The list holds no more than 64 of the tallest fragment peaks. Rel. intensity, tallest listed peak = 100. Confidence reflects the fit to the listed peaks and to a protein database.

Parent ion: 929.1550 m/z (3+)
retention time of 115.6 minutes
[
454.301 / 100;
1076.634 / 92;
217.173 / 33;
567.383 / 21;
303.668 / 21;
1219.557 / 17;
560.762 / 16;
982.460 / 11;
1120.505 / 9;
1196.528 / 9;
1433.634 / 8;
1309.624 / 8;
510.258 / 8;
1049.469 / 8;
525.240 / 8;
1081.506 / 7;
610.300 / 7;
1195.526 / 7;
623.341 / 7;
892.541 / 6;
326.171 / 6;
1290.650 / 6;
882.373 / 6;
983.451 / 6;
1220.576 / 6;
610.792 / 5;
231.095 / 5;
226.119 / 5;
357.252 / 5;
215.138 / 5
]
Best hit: NKGVQM[+15.9949]M[+15.9949]LDAVVDYLPSPLDIPPIK
Conf.: very likely, 90%
Lower-ranked matches: none
Mods: oxidation on M6 and oxidation on M7
Molecular formula: C125H205N29O38S2
Monoisotopic mass: 2784.4442 Da
Backbone bonds with an ion: 8 of 24
Protein match: Elongation factor G (fusA, Q8DVV4)
Position in protein: 264-288
Species: Streptococcus mutans
Annotated peaks:
[
454.301 / 100 y_4+;
1076.634 / 92 y_10+;
217.173 / 33 unassigned;
567.383 / 21 y_5+;
303.668 / 21 unassigned;
1219.557 / 17 unassigned;
560.762 / 16 b_10++;
982.460 / 11 unassigned;
1120.505 / 9 b_10+;
1196.528 / 9 unassigned;
1433.634 / 8 unassigned;
1309.624 / 8 unassigned;
510.258 / 8 b_5-NH3+;
1049.469 / 8 b_9+;
525.240 / 8 b_9++;
1081.506 / 7 unassigned;
610.300 / 7 b_11++;
1195.526 / 7 unassigned;
623.341 / 7 PSPLDI internal;
892.541 / 6 y_8+;
326.171 / 6 PLD internal;
1290.650 / 6 unassigned;
882.373 / 6 unassigned;
983.451 / 6 unassigned;
1220.576 / 6 unassigned;
610.792 / 5 unassigned;
231.095 / 5 unassigned;
226.119 / 5 b_2-NH3+;
357.252 / 5 y_3+;
215.138 / 5 unassigned
]

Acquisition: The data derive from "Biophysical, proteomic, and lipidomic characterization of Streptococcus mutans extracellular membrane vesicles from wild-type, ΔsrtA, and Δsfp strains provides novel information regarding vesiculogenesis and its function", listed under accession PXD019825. The sample was sourced from Streptococcus mutans serotype C. Experimental condition: material: cytoplasmic membrane; medium: Terleckyj defined medium; genotype: wild type. The proteins were cleaved with trypsin. Tandem mass spectra were obtained on Q Exactive HF.